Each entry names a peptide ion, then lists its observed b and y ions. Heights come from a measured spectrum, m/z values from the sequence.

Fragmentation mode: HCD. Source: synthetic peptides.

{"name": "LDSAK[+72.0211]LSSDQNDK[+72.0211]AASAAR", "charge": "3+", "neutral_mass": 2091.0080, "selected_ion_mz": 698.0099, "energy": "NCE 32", "moz": [1392.635, 1346.607, 1305.603, 1218.571, 1117.537, 1103.544, 989.479, 975.485, 874.452, 861.442, 844.902, 809.384, 787.420, 773.865, 753.363, 746.416, 700.388, 587.304, 552.276, 546.299, 475.262, 404.225, 394.213, 387.187, 373.711, 317.193, 316.150, 246.156, 238.135, 229.118, 175.119], "height": [11, 47, 22, 6, 24, 40, 28, 167, 4, 240, 19, 12, 31, 25, 9, 276, 73, 204, 14, 1000, 764, 529, 18, 112, 57, 111, 138, 96, 14, 148, 216], "ion": ["y13", "b12", "y12", "y11", "b10", "y10", "b9", "y9", "b8", "y8", "b15++", "b14++", "b7", "b13++", "y14++", "y7", "b6", "b5", "y10++", "y6", "y5", "y4", "b7++", "b4", "y7++", "y3", "b3", "y2", "y5++", "b2", "y1"]}

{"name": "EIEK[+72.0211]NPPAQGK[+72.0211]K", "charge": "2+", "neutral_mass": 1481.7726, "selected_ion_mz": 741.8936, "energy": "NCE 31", "moz": [1240.653, 1111.611, 1079.537, 911.495, 797.452, 700.399, 686.336, 620.830, 603.346, 572.293, 556.309, 532.309, 404.250, 399.229, 392.198, 372.177, 350.703, 347.229, 243.134, 147.113], "height": [40, 52, 3, 317, 1000, 184, 39, 13, 100, 68, 37, 34, 73, 61, 46, 52, 26, 53, 147, 95], "ion": ["y10", "y9", "b9", "y8", "y7", "y6", "b5", "y10++", "y5", "b4", "y9++", "y4", "y3", "y7++", "b6++", "b3", "y6++", "y2", "b2", "y1"]}

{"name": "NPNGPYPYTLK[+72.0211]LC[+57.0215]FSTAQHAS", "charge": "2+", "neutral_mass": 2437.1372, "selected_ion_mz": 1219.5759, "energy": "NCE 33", "moz": [1430.731, 1317.647, 1117.531, 848.390, 701.321, 659.327, 643.283, 614.289, 513.242, 480.220, 442.204, 383.167, 326.146, 314.146, 212.103], "height": [137, 104, 131, 285, 384, 107, 259, 292, 122, 185, 194, 162, 268, 1000, 961], "ion": ["b12", "b11", "b10", "y8", "y7", "b11++", "b6", "y6", "y5", "b5", "y4", "b4", "b3", "y3", "b2"]}

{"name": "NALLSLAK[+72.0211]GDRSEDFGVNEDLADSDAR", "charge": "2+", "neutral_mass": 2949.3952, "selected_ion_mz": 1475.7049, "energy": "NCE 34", "moz": [1542.776, 1408.634, 1261.566, 1105.476, 948.422, 862.390, 747.363, 563.242, 448.215, 299.171, 246.156, 186.087, 175.119], "height": [303, 249, 39, 43, 135, 43, 432, 41, 462, 147, 1000, 72, 172], "ion": ["b14", "y13", "y12", "y10", "y17++", "y8", "y7", "y5", "y4", "b3", "y2", "b2", "y1"]}

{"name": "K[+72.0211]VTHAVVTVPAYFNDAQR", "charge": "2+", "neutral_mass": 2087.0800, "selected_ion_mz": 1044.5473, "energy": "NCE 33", "moz": [1550.796, 1479.759, 1380.691, 1281.622, 1081.506, 708.404, 609.336, 538.298, 489.242, 401.239, 374.215, 300.192, 175.119], "height": [412, 334, 533, 688, 1000, 580, 804, 418, 141, 255, 839, 235, 644], "ion": ["y14", "y13", "y12", "y11", "y9", "b6", "b5", "b4", "y4", "b3", "y3", "b2", "y1"]}

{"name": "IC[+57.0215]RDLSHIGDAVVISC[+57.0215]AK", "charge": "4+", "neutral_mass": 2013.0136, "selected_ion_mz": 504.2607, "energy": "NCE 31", "moz": [1337.663, 1132.603, 995.509, 882.425, 776.433, 745.366, 718.869, 677.365, 669.335, 658.334, 623.310, 619.801, 584.282, 578.297, 545.250, 498.258, 465.213, 441.716, 389.857, 378.181, 289.652, 274.122, 273.129, 218.150], "height": [5, 8, 9, 57, 18, 50, 84, 257, 407, 2, 7, 1000, 533, 613, 4, 174, 832, 310, 18, 108, 25, 7, 23, 85], "ion": ["b12", "y11", "b8", "b7", "y7", "b6", "b13++", "y6", "b12++", "b5", "b17+++", "b11++", "b10++", "y5", "b4", "b8++", "y4", "b7++", "b10+++", "y3", "y5++", "b2", "b4++", "y2"]}